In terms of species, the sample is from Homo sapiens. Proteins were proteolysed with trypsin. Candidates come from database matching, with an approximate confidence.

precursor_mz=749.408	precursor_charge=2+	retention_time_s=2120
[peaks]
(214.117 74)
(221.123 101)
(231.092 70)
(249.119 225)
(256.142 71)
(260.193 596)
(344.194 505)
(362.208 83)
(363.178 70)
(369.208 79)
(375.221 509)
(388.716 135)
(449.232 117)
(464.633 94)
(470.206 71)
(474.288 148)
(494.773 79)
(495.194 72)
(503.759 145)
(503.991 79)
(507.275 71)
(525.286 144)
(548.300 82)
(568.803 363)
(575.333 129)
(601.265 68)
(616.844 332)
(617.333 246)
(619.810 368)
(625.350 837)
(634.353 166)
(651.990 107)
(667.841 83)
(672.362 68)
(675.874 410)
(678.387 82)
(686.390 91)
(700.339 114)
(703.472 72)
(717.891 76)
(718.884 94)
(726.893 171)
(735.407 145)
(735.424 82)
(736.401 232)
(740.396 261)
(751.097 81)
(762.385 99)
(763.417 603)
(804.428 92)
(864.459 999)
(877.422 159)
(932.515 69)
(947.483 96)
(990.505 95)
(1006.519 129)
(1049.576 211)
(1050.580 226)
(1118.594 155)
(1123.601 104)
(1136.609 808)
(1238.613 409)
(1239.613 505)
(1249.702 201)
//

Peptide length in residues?
The peptide has 13 residues.

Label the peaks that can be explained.
m/z 260.19: y2
m/z 375.22: y3
m/z 474.29: y4
m/z 575.33: y5
m/z 763.42: y7
m/z 864.46: y8
m/z 1049.58: y9
m/z 525.29: y9²⁺
m/z 1136.61: y10
m/z 568.80: y10²⁺
m/z 1249.70: y11
m/z 625.35: y11²⁺
m/z 675.87: y12²⁺
m/z 249.12: b2
m/z 362.21: b3
m/z 449.23: b4
m/z 634.35: b5
m/z 735.41: b6
m/z 1123.60: b10
m/z 1238.61: b11
m/z 619.81: b11²⁺
m/z 1118.59: y10-H2O
m/z 616.84: y11-NH3²⁺
m/z 344.19: b3-H2O
m/z 617.33: b5-NH3
m/z 804.43: b7-H2O
m/z 1006.52: b9-H2O
m/z 503.76: b9-H2O²⁺
m/z 667.84: b12-NH3²⁺
m/z 221.12: a2
m/z 740.40: precursor-H2O²⁺
m/z 1050.58: y9 isotope
m/z 1239.61: b11 isotope

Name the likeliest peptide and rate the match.
FTISK[Carbamidomethyl]TSTTVDLK
P(correct): 0.90
Also possible: none found

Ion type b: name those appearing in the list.
b2, b3, b4, b5, b6, b10 and b11.